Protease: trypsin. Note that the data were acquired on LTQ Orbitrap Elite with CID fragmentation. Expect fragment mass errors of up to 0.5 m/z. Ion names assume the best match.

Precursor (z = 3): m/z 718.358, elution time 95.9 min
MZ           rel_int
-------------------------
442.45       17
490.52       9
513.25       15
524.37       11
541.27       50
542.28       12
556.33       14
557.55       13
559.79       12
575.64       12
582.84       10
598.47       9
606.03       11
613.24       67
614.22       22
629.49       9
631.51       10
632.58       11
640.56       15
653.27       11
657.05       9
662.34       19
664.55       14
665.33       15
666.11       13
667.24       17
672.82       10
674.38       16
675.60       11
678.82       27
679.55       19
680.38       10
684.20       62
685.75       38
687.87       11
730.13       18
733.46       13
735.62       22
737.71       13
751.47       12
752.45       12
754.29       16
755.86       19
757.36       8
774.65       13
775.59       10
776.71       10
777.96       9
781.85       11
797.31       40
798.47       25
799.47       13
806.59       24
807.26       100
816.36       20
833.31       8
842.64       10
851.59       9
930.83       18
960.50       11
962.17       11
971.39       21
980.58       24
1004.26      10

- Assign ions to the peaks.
  556.33 = y4 | 613.24 = y5 +G | 684.20 = y6 +A | 797.31 = y7 +L | 960.50 = y8 +Y | 665.33 = y12(2+) | 807.26 = y15(2+) +PAD | 541.27 = b5 | 980.58 = b10 | 678.82 = b13(2+) +VNY | 735.62 = b14(2+) +L | 542.28 = b5 isotope | 614.22 = y5 isotope | 798.47 = y7 isotope

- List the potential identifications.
  * VIDNVPADGVVNYLAGDM(ox)FK (confidence 99%)

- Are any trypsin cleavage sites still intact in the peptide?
  Missed sites: 0.

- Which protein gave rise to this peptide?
  O-methyltransferase ZRP4 (CFC21_103181, A0A9R1N604, Triticum aestivum), residues 241 to 260.

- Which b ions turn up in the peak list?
  b5, b10, b13 and b14.